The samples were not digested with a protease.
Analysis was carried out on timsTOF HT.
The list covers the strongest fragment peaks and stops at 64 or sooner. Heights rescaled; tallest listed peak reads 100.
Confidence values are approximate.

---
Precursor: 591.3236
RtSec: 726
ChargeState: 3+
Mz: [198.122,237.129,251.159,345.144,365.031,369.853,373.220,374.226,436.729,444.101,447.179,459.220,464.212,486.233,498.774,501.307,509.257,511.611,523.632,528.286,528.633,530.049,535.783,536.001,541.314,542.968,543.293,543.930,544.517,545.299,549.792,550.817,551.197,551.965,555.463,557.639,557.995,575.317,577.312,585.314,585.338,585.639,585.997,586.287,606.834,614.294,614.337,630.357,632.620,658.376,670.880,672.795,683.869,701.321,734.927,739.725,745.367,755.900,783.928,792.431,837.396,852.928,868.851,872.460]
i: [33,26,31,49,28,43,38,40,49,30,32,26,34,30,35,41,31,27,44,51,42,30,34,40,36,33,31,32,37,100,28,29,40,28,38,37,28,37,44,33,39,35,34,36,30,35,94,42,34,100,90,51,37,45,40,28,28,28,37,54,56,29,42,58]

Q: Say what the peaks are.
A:
251.159 → y(4)²⁺
373.220 → y(3)
436.729 → y(7)²⁺
498.774 → b(9)-H2O²⁺
501.307 → y(4)
528.633 → y(13)³⁺
545.299 → b(5)
585.314 → p-H2O³⁺
585.639 → p-NH3³⁺
614.337 → y(10)²⁺
630.357 → y(5)
658.376 → b(6)
670.880 → y(11)²⁺
734.927 → y(12)²⁺
783.928 → y(13)-NH3²⁺
792.431 → y(13)²⁺
872.460 → y(7)

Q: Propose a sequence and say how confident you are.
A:
#1 STDKLIIENQEKPRT [secure, 99%]